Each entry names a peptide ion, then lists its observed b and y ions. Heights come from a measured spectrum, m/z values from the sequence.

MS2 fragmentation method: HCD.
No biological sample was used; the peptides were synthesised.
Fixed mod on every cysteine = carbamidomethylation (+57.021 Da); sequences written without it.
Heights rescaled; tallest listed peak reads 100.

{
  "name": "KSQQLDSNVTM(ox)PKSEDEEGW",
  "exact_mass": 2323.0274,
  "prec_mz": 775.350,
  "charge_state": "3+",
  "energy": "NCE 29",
  "mz": [205.097, 216.134, 262.119, 344.193, 391.161, 500.757, 551.280, 585.336, 673.324, 700.362, 780.888, 787.394, 845.409, 901.437, 902.923, 967.444, 1000.506, 1031.965, 1060.476, 1076.453, 1101.553, 1248.589],
  "intensity": [93, 5, 100, 6, 6, 7, 8, 5, 7, 16, 6, 6, 6, 16, 18, 17, 24, 21, 13, 15, 12, 20],
  "ann": ["y1", "b2", "y2", "b3", "y3", "b9²⁺", "b10²⁺", "b5", "b12²⁺", "b6", "b14²⁺", "b7", "b15²⁺", "b8", "b16²⁺", "b17²⁺", "b9", "b18²⁺", "b19²⁺", "y9", "b10", "b11"]
}

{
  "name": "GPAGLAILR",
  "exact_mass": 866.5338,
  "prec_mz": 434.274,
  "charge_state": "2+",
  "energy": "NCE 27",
  "mz": [155.081, 175.119, 226.119, 283.140, 288.203, 357.237, 396.224, 401.287, 405.763, 472.324, 580.345, 585.408, 642.430, 713.467],
  "intensity": [74, 18, 36, 23, 11, 3, 23, 22, 51, 80, 5, 28, 100, 98],
  "ann": ["b2", "y1", "b3", "b4", "y2", "y7²⁺", "b5", "y3", "y8²⁺", "y4", "b7", "y5", "y6", "y7"]
}

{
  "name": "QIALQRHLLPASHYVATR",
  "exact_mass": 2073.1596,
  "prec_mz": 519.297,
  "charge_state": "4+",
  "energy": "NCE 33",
  "mz": [175.119, 242.150, 276.167, 305.171, 313.187, 347.204, 373.701, 417.217, 446.272, 452.735, 501.262, 507.620, 537.333, 550.306, 557.804, 588.001, 609.336, 611.680, 614.346, 649.374, 710.431, 746.394, 904.464, 1001.516],
  "intensity": [25, 10, 5, 6, 4, 44, 23, 18, 90, 6, 100, 5, 7, 7, 16, 11, 89, 54, 8, 12, 4, 16, 7, 24],
  "ann": ["y1", "b2", "y2", "y5²⁺", "b3", "y3", "y6²⁺", "y7²⁺", "y4", "y8²⁺", "y9²⁺", "y13³⁺", "b9²⁺", "y14³⁺", "y10²⁺", "y15³⁺", "y5", "y16³⁺", "y11²⁺", "y17³⁺", "b6", "y6", "y8", "y9"]
}

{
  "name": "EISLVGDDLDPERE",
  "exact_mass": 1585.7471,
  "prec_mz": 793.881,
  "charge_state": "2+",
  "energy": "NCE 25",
  "mz": [148.060, 243.134, 304.162, 330.166, 433.204, 443.250, 523.225, 530.257, 542.318, 572.759, 599.340, 629.302, 645.284, 672.818, 714.367, 720.354, 729.360, 758.368, 829.394, 873.395, 942.478, 988.422, 1045.443, 1057.505, 1144.512, 1257.596, 1344.628],
  "intensity": [1, 15, 4, 18, 1, 23, 1, 59, 18, 9, 1, 4, 14, 7, 1, 1, 1, 8, 2, 9, 1, 11, 100, 5, 34, 6, 17],
  "ann": ["y1", "b2", "y2", "b3", "y3", "b4", "y9²⁺", "y4", "b5", "y10²⁺", "b6", "y11²⁺", "y5", "y12²⁺", "b7", "b13²⁺", "y13²⁺", "y6", "b8", "y7", "b9", "y8", "y9", "b10", "y10", "y11", "y12"]
}

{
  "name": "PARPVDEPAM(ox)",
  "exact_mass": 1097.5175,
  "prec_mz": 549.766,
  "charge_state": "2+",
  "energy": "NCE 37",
  "mz": [166.053, 169.097, 237.090, 261.163, 318.677, 325.198, 334.143, 383.198, 422.251, 431.725, 463.186, 467.243, 521.319, 636.346, 765.389, 862.442, 930.435, 933.479, 1001.472],
  "intensity": [89, 15, 26, 1, 15, 25, 39, 15, 1, 14, 1, 1, 10, 99, 100, 3, 1, 29, 2],
  "ann": ["y1", "b2", "y2", "b5²⁺", "b6²⁺", "b3", "y3", "b7²⁺", "b4", "b8²⁺", "y4", "b9²⁺", "b5", "b6", "b7", "b8", "y8", "b9", "y9"]
}

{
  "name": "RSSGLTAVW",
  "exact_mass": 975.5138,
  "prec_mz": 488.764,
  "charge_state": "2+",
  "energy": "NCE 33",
  "mz": [205.097, 301.666, 304.166, 337.185, 388.194, 501.278, 602.326, 673.363, 772.431],
  "intensity": [75, 2, 14, 2, 2, 7, 19, 100, 87],
  "ann": ["y1", "b6²⁺", "y2", "b7²⁺", "b4", "b5", "b6", "b7", "b8"]
}

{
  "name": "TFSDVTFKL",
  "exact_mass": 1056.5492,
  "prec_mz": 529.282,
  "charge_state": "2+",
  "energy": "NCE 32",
  "mz": [132.102, 249.123, 260.197, 336.155, 407.265, 451.182, 478.758, 508.313, 550.251, 607.381, 651.298, 722.408, 809.440, 926.462, 956.509],
  "intensity": [14, 39, 40, 2, 22, 6, 2, 20, 13, 15, 2, 13, 100, 3, 16],
  "ann": ["y1", "b2", "y2", "b3", "y3", "b4", "y8²⁺", "y4", "b5", "y5", "b6", "y6", "y7", "b8", "y8"]
}

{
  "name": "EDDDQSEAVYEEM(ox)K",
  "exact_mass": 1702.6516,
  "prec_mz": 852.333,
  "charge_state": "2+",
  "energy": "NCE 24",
  "mz": [147.113, 245.077, 294.148, 360.104, 423.191, 475.131, 552.233, 603.189, 615.271, 672.785, 690.221, 715.297, 730.298, 787.812, 814.365, 819.264, 885.402, 890.301, 989.369, 1014.445, 1101.477, 1152.433, 1229.535, 1281.475, 1344.562, 1410.518, 1459.589],
  "intensity": [4, 4, 12, 3, 17, 8, 33, 15, 2, 1, 8, 100, 2, 1, 36, 9, 48, 13, 18, 26, 48, 5, 8, 2, 3, 1, 3],
  "ann": ["y1", "b2", "y2", "b3", "y3", "b4", "y4", "b5", "y10²⁺", "y11²⁺", "b6", "y5", "y12²⁺", "y13²⁺", "y6", "b7", "y7", "b8", "b9", "y8", "y9", "b10", "y10", "b11", "y11", "b12", "y12"]
}

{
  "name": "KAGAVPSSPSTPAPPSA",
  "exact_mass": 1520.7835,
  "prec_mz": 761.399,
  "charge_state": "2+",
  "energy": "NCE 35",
  "mz": [177.087, 200.139, 257.161, 274.140, 328.198, 371.193, 427.266, 442.230, 492.261, 524.319, 540.788, 611.351, 624.833, 640.330, 698.383, 795.436, 824.415, 882.468, 983.516, 1080.568, 1095.532, 1151.605],
  "intensity": [3, 1, 1, 26, 2, 100, 12, 1, 1, 2, 1, 1, 1, 1, 5, 1, 1, 1, 3, 1, 1, 9],
  "ann": ["y2", "b2", "b3", "y3", "b4", "y4", "b5", "y5", "b11²⁺", "b6", "b12²⁺", "b7", "b14²⁺", "y7", "b8", "b9", "y9", "b10", "b11", "b12", "y12", "b13"]
}

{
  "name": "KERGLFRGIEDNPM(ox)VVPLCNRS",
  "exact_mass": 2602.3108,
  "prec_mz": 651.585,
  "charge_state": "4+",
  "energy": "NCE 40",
  "mz": [106.050, 258.145, 262.151, 373.684, 376.194, 414.246, 434.570, 444.264, 472.585, 504.935, 529.317, 536.225, 593.838, 649.309, 651.352, 652.344, 708.373, 746.361, 756.900, 830.417, 845.430, 944.498],
  "intensity": [3, 3, 2, 6, 2, 1, 2, 2, 5, 1, 2, 8, 5, 6, 62, 13, 100, 74, 5, 13, 6, 4],
  "ann": ["y1", "b2", "y2", "y6²⁺", "y3", "b3", "b11³⁺", "b7²⁺", "b12³⁺", "b13³⁺", "b9²⁺", "y4", "b10²⁺", "y5", "b11²⁺", "b17³⁺", "b12²⁺", "y6", "b13²⁺", "b14²⁺", "y7", "y8"]
}

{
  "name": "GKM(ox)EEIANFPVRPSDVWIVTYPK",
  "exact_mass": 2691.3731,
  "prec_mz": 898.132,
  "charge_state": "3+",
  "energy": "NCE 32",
  "mz": [147.113, 186.124, 244.166, 333.159, 407.229, 462.202, 508.277, 591.244, 704.328, 828.959, 889.408, 893.943, 902.493, 959.515, 986.983, 995.033, 1043.525, 1051.575, 1180.618, 1304.688],
  "intensity": [13, 36, 100, 5, 19, 5, 9, 7, 7, 6, 3, 7, 6, 6, 8, 11, 5, 7, 7, 4],
  "ann": ["y1", "b2", "y2", "b3", "y3", "b4", "y4", "b5", "b6", "y14²⁺", "b8", "b16²⁺", "y15²⁺", "y16²⁺", "b17²⁺", "y17²⁺", "b18²⁺", "y18²⁺", "y20²⁺", "y11"]
}